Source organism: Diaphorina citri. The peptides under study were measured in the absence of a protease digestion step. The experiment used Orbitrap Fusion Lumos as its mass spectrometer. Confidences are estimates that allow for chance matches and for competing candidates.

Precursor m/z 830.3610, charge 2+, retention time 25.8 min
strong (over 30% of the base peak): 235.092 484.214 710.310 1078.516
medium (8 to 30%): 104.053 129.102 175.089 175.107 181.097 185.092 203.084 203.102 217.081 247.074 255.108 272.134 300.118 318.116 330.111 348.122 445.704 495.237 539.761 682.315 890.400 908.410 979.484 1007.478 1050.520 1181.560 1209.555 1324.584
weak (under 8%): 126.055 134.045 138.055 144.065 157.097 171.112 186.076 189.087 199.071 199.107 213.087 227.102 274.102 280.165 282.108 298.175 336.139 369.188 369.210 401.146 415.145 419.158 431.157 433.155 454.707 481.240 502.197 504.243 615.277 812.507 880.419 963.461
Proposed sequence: DRPDPEPTVAMDTTD
P(correct): 99%
Chemical formula: C67H106N18O29S; Error: -1.2 ppm; Share of listed intensity explained: 85%; Backbone bonds with an ion: 11 of 14; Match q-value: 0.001; Source protein: Proteasome subunit alpha type (LOC103512304, A0A3Q0IZJ2); Precursor neutral mass: 1658.707 Da; Order not fixed by the main ion series: D1-R2, P5-E6, P7-T8
Peak identities:
  134.045 y1
  235.092 y2
  336.139 y3
  272.134 b2
  369.188 b3
  484.214 b4
  710.310 b6
  908.410 b8
  454.707 b8(2+)
  1007.478 b9
  504.243 b9(2+)
  1078.516 b10
  539.761 b10(2+)
  1209.555 b11
  1324.584 b12
  217.081 y2-H2O
  433.155 y4-H2O
  255.108 b2-NH3
  890.400 b8-H2O
  445.704 b8-H2O(2+)
  495.237 b9-H2O(2+)
  682.315 a6
  880.419 a8
  979.484 a9
  1050.520 a10
  1181.560 a11
  171.112 internal-VA
  175.089 internal-AM-CO
  175.107 internal-TT-CO
  181.097 internal-PT-H2O
  185.092 internal-PD-CO
  199.107 internal-PT
  203.084 internal-AM
  203.102 internal-TT
  213.087 internal-PD
  227.102 internal-PE
  247.074 internal-MD
  280.165 internal-PTV-H2O
  298.175 internal-PTV
  330.111 internal-MDT-H2O
  348.122 internal-MDT
  369.210 internal-PTVA
  419.158 internal-AMDT
  615.277 internal-PTVAMD
  104.053 imm M